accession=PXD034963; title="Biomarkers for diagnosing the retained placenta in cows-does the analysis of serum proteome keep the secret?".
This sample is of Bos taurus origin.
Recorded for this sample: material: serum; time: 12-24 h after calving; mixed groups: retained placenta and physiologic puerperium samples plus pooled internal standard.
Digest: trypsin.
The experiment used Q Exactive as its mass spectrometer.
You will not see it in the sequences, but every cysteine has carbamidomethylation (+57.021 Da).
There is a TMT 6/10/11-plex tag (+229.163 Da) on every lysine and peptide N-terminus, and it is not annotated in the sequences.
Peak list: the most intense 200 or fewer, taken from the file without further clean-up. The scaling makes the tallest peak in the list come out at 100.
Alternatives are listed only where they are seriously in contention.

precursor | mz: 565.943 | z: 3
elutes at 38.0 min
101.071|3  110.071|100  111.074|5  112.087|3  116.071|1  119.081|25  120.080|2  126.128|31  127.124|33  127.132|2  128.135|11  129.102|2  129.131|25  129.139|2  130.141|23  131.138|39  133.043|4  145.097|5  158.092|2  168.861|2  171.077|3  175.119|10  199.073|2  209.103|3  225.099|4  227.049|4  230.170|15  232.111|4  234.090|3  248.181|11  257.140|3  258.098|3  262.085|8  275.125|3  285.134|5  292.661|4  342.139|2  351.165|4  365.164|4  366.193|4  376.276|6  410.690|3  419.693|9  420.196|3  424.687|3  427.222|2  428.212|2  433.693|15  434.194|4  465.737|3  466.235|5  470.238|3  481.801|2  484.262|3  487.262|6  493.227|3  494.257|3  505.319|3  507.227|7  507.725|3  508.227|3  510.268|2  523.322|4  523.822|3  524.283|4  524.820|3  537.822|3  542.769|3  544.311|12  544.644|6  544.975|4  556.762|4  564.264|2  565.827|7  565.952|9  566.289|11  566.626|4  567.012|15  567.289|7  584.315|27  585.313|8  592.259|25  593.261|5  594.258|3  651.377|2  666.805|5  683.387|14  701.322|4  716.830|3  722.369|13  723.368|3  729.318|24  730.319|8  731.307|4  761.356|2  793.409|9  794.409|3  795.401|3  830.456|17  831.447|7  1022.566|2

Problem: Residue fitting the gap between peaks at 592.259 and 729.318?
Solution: Observed difference: 137.059. Matching residue: histidine (H). Residue mass: 137.059.

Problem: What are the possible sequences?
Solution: SCDHHFVPPSQR 99%

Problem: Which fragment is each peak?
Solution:
101.071 imm(Q)
110.071 imm(H)
111.074 imm(H) isotope
112.087 imm(R-NH3)
120.080 imm(F)
126.128 tag reporter
127.124 tag reporter
127.132 tag reporter
128.135 tag reporter
129.131 tag reporter
129.139 tag reporter
130.141 tag reporter
131.138 tag reporter
133.043 imm(C(cam))
158.092 y1-NH3
175.119 y1
230.170 tag ion
257.140 int HF-CO
275.125 int HH
285.134 int HF
292.661 y5++
365.164 b4++
424.687 b5-H2O++
433.693 b5++
434.194 b5++ isotope
470.238 y4-NH3
484.262 y8++
487.262 y4
507.227 b6++
507.725 b6++ isotope
508.227 b6++ 2nd isotope
556.762 b7++
564.264 a3
584.315 y5
592.259 b3
593.261 b3 isotope
683.387 y6
701.322 a4
729.318 b4
730.319 b4 isotope
761.356 b11++
830.456 y7

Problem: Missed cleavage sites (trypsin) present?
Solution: No missed sites.

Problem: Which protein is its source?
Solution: Complement factor H (CFH, Q28085), residues 354 to 365.

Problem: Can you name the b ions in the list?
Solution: b3, b4, b5, b6, b7 and b11.

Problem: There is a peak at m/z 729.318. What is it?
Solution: m/z 729.318: b4, the first 4 residues (SCDH), charge 1+.